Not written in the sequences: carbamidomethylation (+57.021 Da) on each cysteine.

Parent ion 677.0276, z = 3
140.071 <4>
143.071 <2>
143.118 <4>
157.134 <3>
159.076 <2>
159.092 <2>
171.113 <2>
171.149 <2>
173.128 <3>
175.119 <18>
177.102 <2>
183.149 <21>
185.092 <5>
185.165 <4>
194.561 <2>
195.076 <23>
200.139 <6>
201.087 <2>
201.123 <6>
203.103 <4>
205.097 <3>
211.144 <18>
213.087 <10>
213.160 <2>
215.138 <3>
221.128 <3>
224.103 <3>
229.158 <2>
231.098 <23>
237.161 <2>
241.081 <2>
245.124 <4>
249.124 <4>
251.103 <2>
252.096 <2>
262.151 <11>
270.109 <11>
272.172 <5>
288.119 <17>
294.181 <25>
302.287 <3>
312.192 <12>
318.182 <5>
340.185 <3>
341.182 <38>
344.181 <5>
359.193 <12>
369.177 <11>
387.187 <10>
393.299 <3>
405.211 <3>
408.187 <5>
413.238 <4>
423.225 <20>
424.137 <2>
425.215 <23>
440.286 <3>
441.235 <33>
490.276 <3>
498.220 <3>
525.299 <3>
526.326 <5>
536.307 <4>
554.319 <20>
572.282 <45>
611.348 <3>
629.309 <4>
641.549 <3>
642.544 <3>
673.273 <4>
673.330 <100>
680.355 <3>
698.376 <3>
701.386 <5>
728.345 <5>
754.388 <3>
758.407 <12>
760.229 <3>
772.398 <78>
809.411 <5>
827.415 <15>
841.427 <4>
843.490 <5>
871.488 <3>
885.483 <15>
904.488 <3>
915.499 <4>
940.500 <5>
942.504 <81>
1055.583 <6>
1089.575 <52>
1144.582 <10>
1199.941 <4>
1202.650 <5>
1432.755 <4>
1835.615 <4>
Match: ETGVPLTEIFGIVTFYSR (confidence 0.99)
Modifications: none
Calculated mass: 2028.0568 Da
Matched intensity: 77%
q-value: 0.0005
Species: Coprothermobacter proteolyticus
Neutral mass: 2028.061 Da
Stretches of unproven order: E1-T2, P5-L6
Matched peaks:
ion	m/z
y5	673.330
y8	942.504
y6	772.398
y9	1089.575
y4	572.282
int(PLTE)	441.235
int(PLT-H2O)	294.181
b2	231.098
y3	425.215
int(PL-CO)	183.149
int(PLTEI)	554.319
y1	175.119
int(PL)	211.144
b3	288.119
y7	885.483
b8	827.415
a4	359.193
int(PLT)	312.192
b3-H2O	270.109
b4-H2O	369.177
y2	262.151
b4	387.187
b2-H2O	213.087
b11	1144.582
int(VT)	201.123
y10	1202.650
y3-NH3	408.187
int(LTE)	344.181
b8-H2O	809.411
int(PLTEIF)	701.386
int(IFG)	318.182
b9	940.500
y12	1432.755
y2-NH3	245.124
int(GI-CO)	143.118
int(IV-CO)	185.165
a2	203.103
int(TF)	249.124
y6-H2O	754.388
int(VT-CO)	173.128
int(TF-CO)	221.128
b7-H2O	680.355
b7	698.376
y15++	871.488
int(LT)	215.138
int(FG)	205.097
int(YS)	251.103
int(TG)	159.076
int(GI)	171.113
int(IV)	213.160
int(FG-CO)	177.102

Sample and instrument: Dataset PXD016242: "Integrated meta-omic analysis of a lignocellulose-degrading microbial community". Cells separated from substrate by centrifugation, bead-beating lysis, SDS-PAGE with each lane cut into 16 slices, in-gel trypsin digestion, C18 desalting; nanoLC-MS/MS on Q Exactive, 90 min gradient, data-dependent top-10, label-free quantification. Recorded for this sample: organism: SEM1b microbial consortium (Ruminiclostridium thermocellum, Coprothermobacter proteolyticus, Methanothermobacter thermautotrophicus and others); material: cells from culture; medium: spruce cellulose medium; time: 13 h. The protease used was trypsin. Spectra from Q Exactive, fragmentation method HCD.